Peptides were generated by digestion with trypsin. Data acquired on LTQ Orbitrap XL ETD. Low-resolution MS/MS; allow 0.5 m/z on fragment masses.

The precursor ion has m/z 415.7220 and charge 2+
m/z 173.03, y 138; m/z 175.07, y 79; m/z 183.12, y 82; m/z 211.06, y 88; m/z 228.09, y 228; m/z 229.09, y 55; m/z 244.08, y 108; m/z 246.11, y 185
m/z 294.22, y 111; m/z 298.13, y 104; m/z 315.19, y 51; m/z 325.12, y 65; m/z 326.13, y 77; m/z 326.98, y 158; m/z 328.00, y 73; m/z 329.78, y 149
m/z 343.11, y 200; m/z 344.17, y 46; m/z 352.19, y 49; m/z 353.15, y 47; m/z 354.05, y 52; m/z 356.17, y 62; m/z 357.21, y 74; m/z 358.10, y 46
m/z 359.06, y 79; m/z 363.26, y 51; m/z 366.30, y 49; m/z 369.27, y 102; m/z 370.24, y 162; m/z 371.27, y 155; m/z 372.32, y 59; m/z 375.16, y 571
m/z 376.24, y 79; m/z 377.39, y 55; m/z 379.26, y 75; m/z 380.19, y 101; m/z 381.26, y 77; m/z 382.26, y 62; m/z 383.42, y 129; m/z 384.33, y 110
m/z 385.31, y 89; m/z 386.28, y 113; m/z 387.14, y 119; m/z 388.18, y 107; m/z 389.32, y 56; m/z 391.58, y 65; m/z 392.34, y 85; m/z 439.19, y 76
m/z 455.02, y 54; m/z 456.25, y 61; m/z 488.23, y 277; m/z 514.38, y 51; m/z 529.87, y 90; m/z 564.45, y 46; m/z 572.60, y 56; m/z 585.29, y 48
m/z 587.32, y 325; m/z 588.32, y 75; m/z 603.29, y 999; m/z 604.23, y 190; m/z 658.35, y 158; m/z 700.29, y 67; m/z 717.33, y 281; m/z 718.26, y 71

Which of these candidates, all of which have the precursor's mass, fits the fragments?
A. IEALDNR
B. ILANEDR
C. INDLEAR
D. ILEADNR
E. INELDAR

C (INDLEAR).

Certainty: almost certain
Assigned peaks: y1 175.07, b2-NH3 211.06, b2 228.09, y2 246.11, a3 315.19, b3-H2O 325.12, b3-NH3 326.13, b3 343.11, y3-H2O 357.21, y3 375.16, y3 isotope 376.24, b4-NH3 439.19, b4 456.25, y4 488.23, y5 603.29, y5 isotope 604.23, y6-NH3 700.29, y6 717.33, y6 isotope 718.26